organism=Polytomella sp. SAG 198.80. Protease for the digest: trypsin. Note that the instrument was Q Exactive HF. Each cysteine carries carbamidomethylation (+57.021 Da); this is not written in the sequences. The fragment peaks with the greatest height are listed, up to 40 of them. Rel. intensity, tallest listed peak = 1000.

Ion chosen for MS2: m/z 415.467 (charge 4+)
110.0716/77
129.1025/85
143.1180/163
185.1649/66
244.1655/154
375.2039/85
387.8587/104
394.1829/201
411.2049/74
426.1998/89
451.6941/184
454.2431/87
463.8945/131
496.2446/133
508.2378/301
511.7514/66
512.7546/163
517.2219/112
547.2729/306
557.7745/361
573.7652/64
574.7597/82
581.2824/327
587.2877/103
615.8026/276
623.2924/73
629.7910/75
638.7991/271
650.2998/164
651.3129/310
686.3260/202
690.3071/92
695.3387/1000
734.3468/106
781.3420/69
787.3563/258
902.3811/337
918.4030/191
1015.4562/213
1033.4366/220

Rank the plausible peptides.
GLVLDHGSRHPDMPK, very high, 99%

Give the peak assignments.
695.3387 y12++
581.2824 y10++
638.7991 y11++
686.3260 y12-H2O++
143.1180 a2
512.7546 y9++
244.1655 y2
463.8945 y12+++
387.8587 y10+++
587.2877 y5
426.1998 y11+++
129.1025 y1-H2O
375.2039 y3
110.0716 imm. H
629.7910 y11-H2O++
411.2049 parent-NH3++++

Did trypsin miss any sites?
1; cleavage was missed after R9.